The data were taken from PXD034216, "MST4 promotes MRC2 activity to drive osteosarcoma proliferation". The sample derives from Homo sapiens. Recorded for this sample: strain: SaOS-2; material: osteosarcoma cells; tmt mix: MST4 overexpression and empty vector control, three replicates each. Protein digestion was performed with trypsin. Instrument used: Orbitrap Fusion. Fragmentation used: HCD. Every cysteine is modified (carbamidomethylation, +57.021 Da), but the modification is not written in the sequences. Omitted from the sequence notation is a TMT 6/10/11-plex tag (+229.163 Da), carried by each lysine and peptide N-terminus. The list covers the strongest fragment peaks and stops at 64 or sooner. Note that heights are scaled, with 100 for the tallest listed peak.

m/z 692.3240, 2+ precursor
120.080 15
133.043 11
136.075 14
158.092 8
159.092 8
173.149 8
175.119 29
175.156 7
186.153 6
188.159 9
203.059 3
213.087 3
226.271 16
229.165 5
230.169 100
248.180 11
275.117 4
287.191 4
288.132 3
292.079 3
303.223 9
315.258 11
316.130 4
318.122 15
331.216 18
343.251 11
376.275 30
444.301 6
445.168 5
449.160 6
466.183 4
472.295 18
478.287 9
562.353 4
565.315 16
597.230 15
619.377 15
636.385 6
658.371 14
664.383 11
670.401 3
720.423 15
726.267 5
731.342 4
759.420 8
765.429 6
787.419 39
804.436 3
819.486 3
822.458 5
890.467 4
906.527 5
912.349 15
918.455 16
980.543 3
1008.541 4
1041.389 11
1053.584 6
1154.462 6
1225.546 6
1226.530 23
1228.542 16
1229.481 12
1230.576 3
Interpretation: LEWEMMCR
P(correct): 99%
Other possibilities: none in contention
Mods: only the fixed ones
Molecular formula: C56[13C]4H95N14[15N]O16S3
Intensity explained: 49%
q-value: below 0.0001
Source protein: RRP15-like protein (RRP15, Q9Y3B9)
Position in protein: 140-147
Identified fragments:
120.080 15 n/a
133.043 11 imm(C(cam))
136.075 14 n/a
158.092 8 y1-NH3
159.092 8 imm(W)
173.149 8 n/a
175.119 29 y1
175.156 7 n/a
186.153 6 n/a
188.159 9 n/a
203.059 3 n/a
213.087 3 n/a
226.271 16 n/a
229.165 5 n/a
230.169 100 cleaved tag
248.180 11 n/a
275.117 4 n/a
287.191 4 n/a
288.132 3 n/a
292.079 3 n/a
303.223 9 n/a
315.258 11 a1
316.130 4 n/a
318.122 15 y2-NH3
331.216 18 n/a
343.251 11 b1
376.275 30 n/a
444.301 6 a2
445.168 5 int EWE
449.160 6 y3-NH3
466.183 4 y3
472.295 18 b2
478.287 9 n/a
562.353 4 n/a
565.315 16 n/a
597.230 15 y4
619.377 15 n/a
636.385 6 n/a
658.371 14 b3
664.383 11 n/a
670.401 3 n/a
720.423 15 n/a
726.267 5 y5
731.342 4 n/a
759.420 8 a4
765.429 6 n/a
787.419 39 b4
804.436 3 n/a
819.486 3 n/a
822.458 5 n/a
890.467 4 n/a
906.527 5 n/a
912.349 15 y6
918.455 16 b5
980.543 3 n/a
1008.541 4 n/a
1041.389 11 y7
1053.584 6 n/a
1154.462 6 n/a
1225.546 6 n/a
1226.530 23 n/a
1228.542 16 n/a
1229.481 12 n/a
1230.576 3 n/a